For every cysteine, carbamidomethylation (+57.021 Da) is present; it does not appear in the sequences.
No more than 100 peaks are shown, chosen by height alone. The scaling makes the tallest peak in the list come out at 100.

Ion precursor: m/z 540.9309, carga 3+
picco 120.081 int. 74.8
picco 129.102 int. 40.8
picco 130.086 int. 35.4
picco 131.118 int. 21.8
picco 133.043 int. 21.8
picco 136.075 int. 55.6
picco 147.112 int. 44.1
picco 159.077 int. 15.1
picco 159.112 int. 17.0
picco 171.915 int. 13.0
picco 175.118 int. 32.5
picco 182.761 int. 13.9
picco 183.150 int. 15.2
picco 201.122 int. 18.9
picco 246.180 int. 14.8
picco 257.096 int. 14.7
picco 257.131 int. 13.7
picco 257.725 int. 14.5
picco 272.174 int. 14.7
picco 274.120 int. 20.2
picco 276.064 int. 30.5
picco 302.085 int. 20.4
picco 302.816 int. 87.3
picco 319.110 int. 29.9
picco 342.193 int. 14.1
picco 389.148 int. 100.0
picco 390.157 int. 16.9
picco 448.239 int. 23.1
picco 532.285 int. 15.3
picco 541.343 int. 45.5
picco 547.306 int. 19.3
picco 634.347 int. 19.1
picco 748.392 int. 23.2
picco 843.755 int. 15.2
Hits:
- LCDLLEENSVDSVK (prob. 99%)
Mods: only the fixed ones
Molecular formula: C67H113N17O27S
Backbone bonds with an ion: 8 of 13
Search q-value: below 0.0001
Protein: DNA-directed RNA polymerase subunit beta' (rpoC, B4EYU8)
Residues: 868-881
Residues the ladder does not order: L1-C2, L4-E7, D11-S12
Fragment annotation: 389.148 b3; 147.112 y1; 129.102 y1-18; 130.086 y1-17; 748.392 y7; 448.239 y4; 133.043 imm(C(cam)); 274.120 b2; 547.306 y5; 634.347 y6; 246.180 y2

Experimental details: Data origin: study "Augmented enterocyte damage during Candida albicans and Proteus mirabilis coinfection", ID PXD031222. Organisms in this study: Candida albicans and Proteus mirabilis HI4320. Sample details: strain: HI4320; medium: KBM cell culture medium; treatment: none (unconditioned medium); time: 5 h. The proteins had been digested by trypsin. Spectrometer: Q Exactive HF.